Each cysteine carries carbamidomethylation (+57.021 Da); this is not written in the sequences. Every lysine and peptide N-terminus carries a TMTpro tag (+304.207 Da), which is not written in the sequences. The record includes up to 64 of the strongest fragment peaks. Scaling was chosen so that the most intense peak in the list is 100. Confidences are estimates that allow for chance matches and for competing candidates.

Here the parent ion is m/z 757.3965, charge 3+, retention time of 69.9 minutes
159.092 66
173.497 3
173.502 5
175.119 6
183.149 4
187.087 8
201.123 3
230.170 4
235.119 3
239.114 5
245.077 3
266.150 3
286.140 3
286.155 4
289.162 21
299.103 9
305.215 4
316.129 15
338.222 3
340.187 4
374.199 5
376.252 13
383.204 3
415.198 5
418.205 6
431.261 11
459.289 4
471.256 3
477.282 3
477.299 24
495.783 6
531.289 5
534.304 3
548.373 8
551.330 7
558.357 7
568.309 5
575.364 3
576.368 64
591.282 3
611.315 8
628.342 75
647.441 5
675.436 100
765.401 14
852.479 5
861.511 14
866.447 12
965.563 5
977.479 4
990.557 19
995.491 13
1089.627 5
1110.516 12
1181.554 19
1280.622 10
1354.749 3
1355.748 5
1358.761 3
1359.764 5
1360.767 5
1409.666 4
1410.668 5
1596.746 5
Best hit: ATVVWEVADETHPLEGGR
Estimated confidence: 99%
Modifications: only the fixed ones
Calculated mass: 2269.1664 Da
Precursor mass error: +0.6 ppm
Matched intensity: 84%
Stretches of unproven order: none
Annotation: imm W (159.092) | y(1) (175.119) | int(TV) (201.123) | int(HP) (235.119) | int(TH) (239.114) | int(DE) (245.077) | y(5)++ (266.150) | int(VAD) (286.140) | int(VW) (286.155) | y(3) (289.162) | cleaved tag (305.215) | int(WE) (316.129) | int(PLE) (340.187) | y(7)-H2O++ (374.199) | b(1) (376.252) | y(7)++ (383.204) | int(VWE) (415.198) | y(4) (418.205) | b(2)-H2O (459.289) | b(2) (477.299) | y(5) (531.289) | a(3) (548.373) | b(3)-H2O (558.357) | b(3) (576.368) | y(11)++ (591.282) | y(6)-NH3 (611.315) | y(6) (628.342) | a(4) (647.441) | b(4) (675.436) | y(7) (765.401) | b(5) (861.511) | y(8) (866.447) | y(9)-H2O (977.479) | b(6) (990.557) | y(9) (995.491) | b(7) (1089.627) | y(10) (1110.516) | y(11) (1181.554) | y(12) (1280.622) | y(13) (1409.666) | y(13) isotope (1410.668)

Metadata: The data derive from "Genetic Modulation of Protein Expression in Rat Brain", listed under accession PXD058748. Biological source: Rattus norvegicus. The sample: material: whole brain. The digesting enzyme was trypsin. Acquisition: HCD on Orbitrap Fusion.